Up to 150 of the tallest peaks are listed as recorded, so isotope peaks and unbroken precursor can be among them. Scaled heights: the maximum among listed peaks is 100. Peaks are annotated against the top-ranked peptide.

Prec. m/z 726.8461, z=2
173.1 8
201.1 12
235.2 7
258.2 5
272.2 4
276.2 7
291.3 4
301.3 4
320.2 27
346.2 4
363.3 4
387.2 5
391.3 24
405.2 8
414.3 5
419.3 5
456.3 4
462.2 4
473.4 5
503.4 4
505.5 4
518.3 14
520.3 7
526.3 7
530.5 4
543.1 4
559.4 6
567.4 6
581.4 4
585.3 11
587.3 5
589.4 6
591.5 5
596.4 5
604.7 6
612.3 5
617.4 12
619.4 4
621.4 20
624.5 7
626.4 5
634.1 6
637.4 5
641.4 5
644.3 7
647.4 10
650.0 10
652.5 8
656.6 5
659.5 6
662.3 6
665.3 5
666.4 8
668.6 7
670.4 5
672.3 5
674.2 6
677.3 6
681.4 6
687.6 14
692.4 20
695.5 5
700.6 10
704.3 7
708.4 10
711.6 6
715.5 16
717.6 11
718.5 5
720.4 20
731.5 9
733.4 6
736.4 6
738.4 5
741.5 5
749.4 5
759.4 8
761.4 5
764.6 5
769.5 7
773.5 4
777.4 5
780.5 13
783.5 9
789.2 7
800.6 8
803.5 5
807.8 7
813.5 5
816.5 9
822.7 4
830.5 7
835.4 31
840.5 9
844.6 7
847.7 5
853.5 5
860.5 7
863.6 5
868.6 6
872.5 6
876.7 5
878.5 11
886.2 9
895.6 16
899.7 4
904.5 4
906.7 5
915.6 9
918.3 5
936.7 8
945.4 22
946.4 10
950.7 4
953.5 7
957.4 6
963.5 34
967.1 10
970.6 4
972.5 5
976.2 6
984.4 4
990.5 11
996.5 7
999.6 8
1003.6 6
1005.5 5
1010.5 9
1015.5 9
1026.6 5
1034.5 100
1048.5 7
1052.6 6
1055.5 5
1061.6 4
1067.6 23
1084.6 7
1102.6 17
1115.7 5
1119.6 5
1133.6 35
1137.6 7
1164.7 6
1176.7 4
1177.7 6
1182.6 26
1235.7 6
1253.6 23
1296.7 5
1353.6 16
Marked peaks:
ion	m/z
y2 +EK	276.2
y4 +ED	520.3
y5 +T	621.4
y6 +V	720.4
y7 +D	835.4
y8 +Q	963.5
y9 +A	1034.5
y10 +V	1133.6
y11 +Y	1296.7
y12 +G	1353.6
b3 +VGY	320.2
b4 +V	419.3
b7 +AQD	733.4
b11	1177.7
y2-18	258.2
y8-18	945.4
b9-18	915.6
y3 or a4	391.3
Best candidate: VGYVAQDVTEDEK
Conf.: 99%
Other possibilities: -
PTMs: none
Mass error: -0.2 ppm
Share of listed intensity explained: 29%
Backbone bonds with an ion: 10 of 12
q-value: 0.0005
Observed mass: 1451.678 Da

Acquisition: Sample details: run type: fraction series; organism: Candidatus Nanohaloarchaeum antarcticus with Halorubrum lacusprofundi (enrichment co-culture); material: cells (whole cell protein extract); extract: SDS-PAGE gel slice, in-gel trypsin digest; fraction: gel slice below 52 kDa. Digestion protease: trypsin. MS/MS acquired on Orbitrap Fusion Lumos. MS2 resolution: low (0.5 m/z tolerance).